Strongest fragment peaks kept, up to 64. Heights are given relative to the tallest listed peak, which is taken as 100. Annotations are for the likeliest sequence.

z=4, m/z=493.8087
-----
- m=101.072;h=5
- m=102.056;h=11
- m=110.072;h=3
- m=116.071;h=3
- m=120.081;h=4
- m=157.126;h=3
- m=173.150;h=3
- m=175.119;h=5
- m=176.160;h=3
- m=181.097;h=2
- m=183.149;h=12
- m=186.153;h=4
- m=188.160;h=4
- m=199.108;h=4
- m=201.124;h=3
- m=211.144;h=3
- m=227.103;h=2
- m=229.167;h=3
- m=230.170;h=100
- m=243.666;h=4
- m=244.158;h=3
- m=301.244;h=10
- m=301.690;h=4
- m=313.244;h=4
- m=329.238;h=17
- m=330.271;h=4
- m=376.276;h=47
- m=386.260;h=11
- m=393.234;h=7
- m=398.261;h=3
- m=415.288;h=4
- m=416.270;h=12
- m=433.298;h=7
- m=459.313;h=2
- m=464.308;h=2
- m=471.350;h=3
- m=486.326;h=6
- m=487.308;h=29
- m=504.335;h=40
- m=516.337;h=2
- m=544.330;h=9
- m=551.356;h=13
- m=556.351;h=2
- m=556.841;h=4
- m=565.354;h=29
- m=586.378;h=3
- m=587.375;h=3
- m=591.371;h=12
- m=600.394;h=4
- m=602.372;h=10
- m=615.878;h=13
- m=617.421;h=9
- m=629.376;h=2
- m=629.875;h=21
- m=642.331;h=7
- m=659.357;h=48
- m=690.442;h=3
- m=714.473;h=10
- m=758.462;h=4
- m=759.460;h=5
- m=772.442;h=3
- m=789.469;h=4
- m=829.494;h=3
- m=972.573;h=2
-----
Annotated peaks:
* 376.276 = y1 +K(+229.16)
* 504.335 = y2 +Q
* 617.421 = y3 +L
* 714.473 = y4 +P
* 329.238 = b1 +(+229.16)-V
* 416.270 = b2 +S
* 544.330 = b3 +Q
* 659.357 = b4 +D
* 772.442 = b5 +L
* 565.354 = b6^2 +K(+229.16)
* 629.875 = b7^2 +E
* 486.326 = y2-H2O
* 487.308 = y2-NH3
* 244.158 = y2-NH3^2
* 600.394 = y3-NH3
* 398.261 = b2-H2O
* 642.331 = b4-NH3
* 556.351 = b6-H2O^2
* 556.841 = b6-NH3^2
* 301.244 = a1
* 516.337 = a3
* 183.149 = internal-PL-CO
* 199.108 = internal-EP-CO
* 211.144 = internal-PL
* 227.103 = internal-EP
* 471.350 = internal-LK(+229.16)
* 586.378 = internal-DLK(+229.16)
* 101.072 = imm(Q)
* 102.056 = imm(E)
* 230.170 = cleaved tag
Peptide: (+229.16)-VSQDLK(+229.16)EPLQK(+229.16) (confidence 0.99)
Mods: a TMT 6/10/11-plex tag on the N-terminus, a TMT 6/10/11-plex tag on K6 and a TMT 6/10/11-plex tag on K11
Chemical formula: C80[13C]12H157N18[15N]3O25
Theoretical neutral mass: 1971.1973 Da
Mass error: +4.2 ppm
Intensity explained: 74%
Bond coverage: 10 of 10
From protein: Bcl-2-like protein 13 (Bcl2l13, P59017)
Protein's organism: Mus musculus
Measured neutral mass: 1971.206 Da

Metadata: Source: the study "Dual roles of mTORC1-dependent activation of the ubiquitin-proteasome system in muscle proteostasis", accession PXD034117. Sampled organism(s): Mus musculus. The enzyme used for digestion was trypsin. The mass spectrometer was Q Exactive HF.